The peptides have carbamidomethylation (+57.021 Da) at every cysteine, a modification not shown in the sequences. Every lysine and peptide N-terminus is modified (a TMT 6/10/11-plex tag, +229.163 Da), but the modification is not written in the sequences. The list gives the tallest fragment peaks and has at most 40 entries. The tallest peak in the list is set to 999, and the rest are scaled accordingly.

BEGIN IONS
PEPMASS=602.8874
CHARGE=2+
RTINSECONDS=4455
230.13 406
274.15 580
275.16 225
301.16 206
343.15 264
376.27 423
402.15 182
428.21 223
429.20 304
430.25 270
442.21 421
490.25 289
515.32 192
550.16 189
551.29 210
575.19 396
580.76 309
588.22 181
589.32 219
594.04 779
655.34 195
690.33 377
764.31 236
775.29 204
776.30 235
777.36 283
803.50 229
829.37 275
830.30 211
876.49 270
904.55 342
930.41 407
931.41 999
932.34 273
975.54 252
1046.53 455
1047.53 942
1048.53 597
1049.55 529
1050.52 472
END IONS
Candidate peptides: {"ATLTVNK": "confident, 98%"}
PTMs: only the fixed ones
Elemental formula: C48[13C]8H99N11[15N]2O15
Mass error: +0.8 ppm
Matched intensity: 25%
Bond coverage: 6 of 6
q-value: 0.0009
Observed mass: 1203.760 Da
Peaks accounted for: 301.16 (b1), 376.27 (y1), 402.15 (b2), 490.25 (y2), 515.32 (b3), 589.32 (y3), 594.04 (parent-H2O^2), 690.33 (y4), 803.50 (y5), 829.37 (b6), 904.55 (y6)

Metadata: The biological material was derived from Mus musculus. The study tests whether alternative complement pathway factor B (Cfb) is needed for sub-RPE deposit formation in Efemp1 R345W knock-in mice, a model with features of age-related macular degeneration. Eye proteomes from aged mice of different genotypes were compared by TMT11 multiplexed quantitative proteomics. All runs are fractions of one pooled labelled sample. The digestion used trypsin. MS/MS on Orbitrap Fusion Lumos, fragmentation by CID. Low-resolution MS/MS; allow 0.5 m/z on fragment masses.